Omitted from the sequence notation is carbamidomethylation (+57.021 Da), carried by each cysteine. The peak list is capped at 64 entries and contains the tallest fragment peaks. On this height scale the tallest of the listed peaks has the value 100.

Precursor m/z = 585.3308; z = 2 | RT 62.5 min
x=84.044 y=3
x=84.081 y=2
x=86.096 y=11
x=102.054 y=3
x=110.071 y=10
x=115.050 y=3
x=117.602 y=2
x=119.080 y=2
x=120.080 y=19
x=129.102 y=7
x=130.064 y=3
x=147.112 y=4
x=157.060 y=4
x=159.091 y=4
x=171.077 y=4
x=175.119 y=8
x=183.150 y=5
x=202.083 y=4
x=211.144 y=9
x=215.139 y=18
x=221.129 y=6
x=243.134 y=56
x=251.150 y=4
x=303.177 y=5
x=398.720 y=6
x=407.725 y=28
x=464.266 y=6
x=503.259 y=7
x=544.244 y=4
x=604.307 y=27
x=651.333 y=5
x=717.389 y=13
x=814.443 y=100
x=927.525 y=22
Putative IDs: {"LELPLTAEQR": 0.99}
Modified residues: none | Monoisotopic mass: 1168.6452 Da | Precursor mass error: +1.6 ppm | Intensity explained: 79% | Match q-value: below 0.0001 | Protein match: Transmembrane protein (TGME49_226690, S8G627) | Position in protein: 768-777 | Residues whose order the peaks leave open: L1-E2, A7-E8
Ion assignments:
x=84.044 y=3 [imm. E-H2O]
x=84.081 y=2 [unassigned]
x=86.096 y=11 [imm. L/I]
x=102.054 y=3 [imm. E]
x=110.071 y=10 [unassigned]
x=115.050 y=3 [unassigned]
x=117.602 y=2 [unassigned]
x=119.080 y=2 [unassigned]
x=120.080 y=19 [unassigned]
x=129.102 y=7 [unassigned]
x=130.064 y=3 [unassigned]
x=147.112 y=4 [unassigned]
x=157.060 y=4 [unassigned]
x=159.091 y=4 [unassigned]
x=171.077 y=4 [unassigned]
x=175.119 y=8 [y1]
x=183.150 y=5 [int(LP-CO)]
x=202.083 y=4 [unassigned]
x=211.144 y=9 [int(LP)]
x=215.139 y=18 [a2]
x=221.129 y=6 [unassigned]
x=243.134 y=56 [b2]
x=251.150 y=4 [unassigned]
x=303.177 y=5 [y2]
x=398.720 y=6 [y7-H2O++]
x=407.725 y=28 [y7++]
x=464.266 y=6 [y8++]
x=503.259 y=7 [y4]
x=544.244 y=4 [unassigned]
x=604.307 y=27 [y5]
x=651.333 y=5 [unassigned]
x=717.389 y=13 [y6]
x=814.443 y=100 [y7]
x=927.525 y=22 [y8]

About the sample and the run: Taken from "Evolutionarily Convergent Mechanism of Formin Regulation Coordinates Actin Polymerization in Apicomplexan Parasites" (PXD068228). Sample origin: Toxoplasma gondii ME49. Sample conditions: strain: ME49; extract: in-gel tryptic digest. The enzyme used for digestion was trypsin. For these measurements the instrument was Orbitrap Eclipse.